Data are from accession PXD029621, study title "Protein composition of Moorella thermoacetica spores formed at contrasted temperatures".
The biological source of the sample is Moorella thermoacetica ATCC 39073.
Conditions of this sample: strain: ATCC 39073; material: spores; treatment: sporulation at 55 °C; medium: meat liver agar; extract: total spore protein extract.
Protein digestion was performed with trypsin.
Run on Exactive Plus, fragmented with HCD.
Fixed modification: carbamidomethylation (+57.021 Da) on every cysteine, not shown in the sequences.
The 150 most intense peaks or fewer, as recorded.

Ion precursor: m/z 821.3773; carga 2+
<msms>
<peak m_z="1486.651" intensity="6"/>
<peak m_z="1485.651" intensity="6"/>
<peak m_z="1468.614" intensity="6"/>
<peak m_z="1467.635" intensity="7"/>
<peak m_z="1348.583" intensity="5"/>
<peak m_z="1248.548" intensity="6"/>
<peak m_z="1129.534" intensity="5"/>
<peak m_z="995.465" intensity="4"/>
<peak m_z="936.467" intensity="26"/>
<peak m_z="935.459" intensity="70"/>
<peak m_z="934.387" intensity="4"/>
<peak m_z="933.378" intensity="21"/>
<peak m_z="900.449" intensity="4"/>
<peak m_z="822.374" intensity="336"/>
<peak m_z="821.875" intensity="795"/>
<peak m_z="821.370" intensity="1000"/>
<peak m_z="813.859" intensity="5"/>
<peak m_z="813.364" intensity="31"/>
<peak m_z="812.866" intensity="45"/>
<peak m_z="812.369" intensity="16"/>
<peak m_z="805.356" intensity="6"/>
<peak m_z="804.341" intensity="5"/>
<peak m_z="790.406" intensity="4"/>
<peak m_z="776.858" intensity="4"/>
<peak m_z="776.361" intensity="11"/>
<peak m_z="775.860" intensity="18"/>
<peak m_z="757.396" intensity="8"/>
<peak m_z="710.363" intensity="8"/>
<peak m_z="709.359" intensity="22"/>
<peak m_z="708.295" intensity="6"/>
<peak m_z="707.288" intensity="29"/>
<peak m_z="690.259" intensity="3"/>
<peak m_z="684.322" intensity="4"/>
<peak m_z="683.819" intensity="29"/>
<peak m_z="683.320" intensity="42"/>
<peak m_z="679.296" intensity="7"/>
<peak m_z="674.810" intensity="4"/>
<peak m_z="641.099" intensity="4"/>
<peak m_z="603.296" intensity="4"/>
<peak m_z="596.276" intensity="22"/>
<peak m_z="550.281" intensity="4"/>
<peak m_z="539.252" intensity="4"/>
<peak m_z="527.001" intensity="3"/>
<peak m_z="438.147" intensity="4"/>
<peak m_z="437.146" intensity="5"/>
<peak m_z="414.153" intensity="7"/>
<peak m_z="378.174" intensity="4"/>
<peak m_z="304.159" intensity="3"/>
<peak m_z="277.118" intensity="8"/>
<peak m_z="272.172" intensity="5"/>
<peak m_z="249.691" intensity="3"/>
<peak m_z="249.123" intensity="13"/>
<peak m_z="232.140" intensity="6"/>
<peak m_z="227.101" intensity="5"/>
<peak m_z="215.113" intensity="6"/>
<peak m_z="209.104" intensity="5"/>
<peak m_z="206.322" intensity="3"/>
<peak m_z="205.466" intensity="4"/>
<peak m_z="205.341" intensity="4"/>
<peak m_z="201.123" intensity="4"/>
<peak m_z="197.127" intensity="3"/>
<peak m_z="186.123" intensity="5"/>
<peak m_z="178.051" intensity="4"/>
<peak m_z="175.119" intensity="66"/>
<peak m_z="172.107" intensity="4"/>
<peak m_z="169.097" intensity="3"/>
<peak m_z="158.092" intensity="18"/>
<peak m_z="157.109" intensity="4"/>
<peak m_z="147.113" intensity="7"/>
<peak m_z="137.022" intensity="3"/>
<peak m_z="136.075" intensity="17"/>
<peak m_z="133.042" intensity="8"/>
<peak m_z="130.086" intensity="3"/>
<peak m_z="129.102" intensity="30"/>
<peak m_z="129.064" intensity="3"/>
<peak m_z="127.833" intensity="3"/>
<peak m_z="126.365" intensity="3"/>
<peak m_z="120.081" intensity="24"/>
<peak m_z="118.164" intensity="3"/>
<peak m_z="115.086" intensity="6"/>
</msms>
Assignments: 175.119 y1, 232.140 y2, 539.252 y5, 596.276 y6, 709.359 y7, 935.459 y9, 603.296 y11 2+, 683.320 y12 2+, 277.118 b2, 437.146 b3, 707.288 b5, 804.341 b6, 933.378 b7, 1467.635 b13, 157.109 y1-H2O, 158.092 y1-NH3, 215.113 y2-NH3, 378.174 y3-NH3, 1348.583 y12-NH3, 674.810 y12-NH3 2+, 690.259 b5-NH3, 249.123 a2, 679.296 a5, 812.369 prec-H2O 2+, 812.866 prec-NH3 2+, 821.370 prec 2+, 227.101 int. PE, 120.081 immonium F, 133.042 immonium C(cam), 136.075 immonium Y, 683.819 y12 2+ iso1, 684.322 y12 2+ iso2, 708.295 b5 iso1, 710.363 y7 iso1, 813.364 prec-NH3 2+ iso1, 813.859 prec-NH3 2+ iso2, 821.875 prec 2+ iso1, 822.374 prec 2+ iso2, 934.387 b7 iso1, 936.467 y9 iso1
Assignment: FECNRPELGGSYGR (confident)
Modified residues: only the fixed ones
Precursor mass error: +2.1 ppm
Backbone bonds with an ion: 9 of 13
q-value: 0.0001
From protein: Ferredoxin hydrogenase (Moth_1883, Q2RHA6)